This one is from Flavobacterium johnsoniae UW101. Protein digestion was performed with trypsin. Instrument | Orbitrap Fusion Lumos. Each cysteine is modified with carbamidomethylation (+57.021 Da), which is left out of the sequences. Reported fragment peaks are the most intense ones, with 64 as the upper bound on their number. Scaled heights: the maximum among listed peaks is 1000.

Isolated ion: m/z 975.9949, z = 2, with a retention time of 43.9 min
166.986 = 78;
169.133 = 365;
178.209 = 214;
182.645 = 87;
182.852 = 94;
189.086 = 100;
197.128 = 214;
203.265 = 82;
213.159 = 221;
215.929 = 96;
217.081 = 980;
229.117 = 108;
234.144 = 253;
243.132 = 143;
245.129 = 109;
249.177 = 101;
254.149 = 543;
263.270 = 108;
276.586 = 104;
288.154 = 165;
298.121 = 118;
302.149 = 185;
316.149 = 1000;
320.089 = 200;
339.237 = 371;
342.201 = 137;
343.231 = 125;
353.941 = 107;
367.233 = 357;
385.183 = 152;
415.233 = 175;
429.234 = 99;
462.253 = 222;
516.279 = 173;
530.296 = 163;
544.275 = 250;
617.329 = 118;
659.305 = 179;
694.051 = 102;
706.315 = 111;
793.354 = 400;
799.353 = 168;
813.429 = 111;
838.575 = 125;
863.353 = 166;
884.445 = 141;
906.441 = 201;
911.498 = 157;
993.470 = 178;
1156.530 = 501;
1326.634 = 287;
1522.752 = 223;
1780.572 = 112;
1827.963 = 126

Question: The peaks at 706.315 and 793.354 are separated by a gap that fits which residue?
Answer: Observed 87.039, residue mass 87.032, matched to serine (S).

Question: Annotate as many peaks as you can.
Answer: y2+ +SK at 234.144 | y4+ +LD at 462.253 | y6+ +ED at 706.315 | y7+ +S at 793.354 | y8+ +I at 906.441 | y9+ +S at 993.470 | y10+ +Y at 1156.530 | y12+ +GI at 1326.634 | y14+ +PV at 1522.752 | b2+ +TD at 217.081 | b3+ +V at 316.149 | b4+ +L at 429.234 | a2+ at 189.086 | a3+ at 288.154 | internal-PV-CO at 169.133 | internal-PV at 197.128 | internal-VL at 213.159 | internal-DL at 229.117 | internal-PVG at 254.149 | internal-LPVG at 367.233 | internal-PVGIY at 530.296 | internal-PVGIYS at 617.329

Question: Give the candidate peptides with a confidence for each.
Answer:
#1 TDVLPVGIYSISEDLDSK 99%

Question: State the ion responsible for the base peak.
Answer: The ion at m/z 316.149 is b3+, corresponding to the first 3 residues (TDV), charge 1+.

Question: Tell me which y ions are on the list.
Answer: y2, y4, y6, y7, y8, y9, y10, y12 and y14.

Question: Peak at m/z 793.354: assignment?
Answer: m/z 793.354 = y7+; the last 7 residues (SEDLDSK), charge 1+.